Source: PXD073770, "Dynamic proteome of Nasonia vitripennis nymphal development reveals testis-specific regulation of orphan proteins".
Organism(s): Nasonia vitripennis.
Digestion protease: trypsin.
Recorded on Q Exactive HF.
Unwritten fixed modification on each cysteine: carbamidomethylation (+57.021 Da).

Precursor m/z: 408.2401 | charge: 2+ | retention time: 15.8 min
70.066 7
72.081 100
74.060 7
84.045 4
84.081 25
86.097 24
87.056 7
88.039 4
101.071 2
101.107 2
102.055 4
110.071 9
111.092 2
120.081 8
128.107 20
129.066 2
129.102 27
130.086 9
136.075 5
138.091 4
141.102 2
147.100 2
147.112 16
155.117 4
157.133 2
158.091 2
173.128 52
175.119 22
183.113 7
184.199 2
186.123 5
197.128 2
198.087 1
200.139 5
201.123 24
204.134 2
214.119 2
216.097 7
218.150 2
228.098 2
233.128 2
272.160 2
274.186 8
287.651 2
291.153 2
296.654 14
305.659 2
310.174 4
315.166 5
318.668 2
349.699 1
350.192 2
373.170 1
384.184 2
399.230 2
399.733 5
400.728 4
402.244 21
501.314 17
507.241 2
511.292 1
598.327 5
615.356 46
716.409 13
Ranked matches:
1. VTNVQVR (very strong)
Calculated monoisotopic mass: 814.4661 Da
Error: -0.6 ppm
Explained intensity: 61%
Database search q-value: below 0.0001
Residues the ladder does not order: none
Peak annotations:
* 72.081 = Imm-V
* 74.060 = Imm-T
* 84.045 = Imm-Q-NH3
* 87.056 = Imm-N
* 101.071 = Imm-Q
* 158.091 = y1-NH3
* 173.128 = a2
* 175.119 = y1
* 183.113 = b2-H2O
* 186.123 = internal NV-CO
* 198.087 = internal TN-H2O
* 201.123 = b2
* 214.119 = internal NV
* 216.097 = internal TN
* 274.186 = y2
* 315.166 = b3
* 349.699 = y6-H2O²⁺
* 350.192 = y6-NH3²⁺
* 399.230 = precursor-H2O²⁺
* 402.244 = y3
* 501.314 = y4
* 598.327 = y5-NH3
* 615.356 = y5
* 716.409 = y6